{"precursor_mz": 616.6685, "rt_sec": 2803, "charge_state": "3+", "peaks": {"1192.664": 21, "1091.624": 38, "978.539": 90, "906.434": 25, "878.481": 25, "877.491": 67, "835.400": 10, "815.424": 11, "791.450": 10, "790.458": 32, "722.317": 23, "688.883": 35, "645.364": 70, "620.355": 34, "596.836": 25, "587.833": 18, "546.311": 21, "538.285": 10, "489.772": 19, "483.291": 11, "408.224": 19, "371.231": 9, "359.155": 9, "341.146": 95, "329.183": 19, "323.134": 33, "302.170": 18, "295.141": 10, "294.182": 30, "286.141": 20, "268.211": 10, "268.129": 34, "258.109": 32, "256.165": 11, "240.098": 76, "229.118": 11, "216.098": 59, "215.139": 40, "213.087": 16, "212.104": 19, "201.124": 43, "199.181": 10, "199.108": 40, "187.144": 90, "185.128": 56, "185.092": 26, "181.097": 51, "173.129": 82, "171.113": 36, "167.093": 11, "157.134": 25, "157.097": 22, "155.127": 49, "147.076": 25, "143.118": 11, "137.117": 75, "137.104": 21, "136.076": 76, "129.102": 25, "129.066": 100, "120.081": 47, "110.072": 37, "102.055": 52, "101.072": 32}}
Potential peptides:
  EQTLSPTITSGLHNIAR(+10)	99%
Modifications: a heavy SILAC label on R17
Theoretical neutral mass: 1846.9776 Da
Intensity explained: 43%
Backbone bonds with an ion: 13 of 16
Measured neutral mass: 1846.984 Da
Fragment annotation: 101.072 -> immonium Q; 102.055 -> a1; 110.072 -> immonium H; 185.128 -> y1; 240.098 -> b2-H2O; 256.165 -> y2; 258.109 -> b2; 268.129 -> internal SPT-H2O; 286.141 -> internal SPT; 302.170 -> y5-NH3^2; 341.146 -> b3-H2O; 359.155 -> b3; 483.291 -> y4; 489.772 -> y9^2; 546.311 -> y10^2; 587.833 -> y11-H2O^2; 596.836 -> y11^2; 620.355 -> y5; 645.364 -> y12^2; 688.883 -> y13^2; 790.458 -> y7; 877.491 -> y8; 978.539 -> y9; 1091.624 -> y10; 1192.664 -> y11

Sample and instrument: Conditions of this sample: organism: Homo sapiens; hepatitis C virus; strain: Huh7.5; material: cell lysate streptavidin pull-down; extract: biotinylated proteins, streptavidin enrichment, in-gel trypsin digest. The protease used was trypsin. Instrument used: Q Exactive. Fragmentation used: HCD.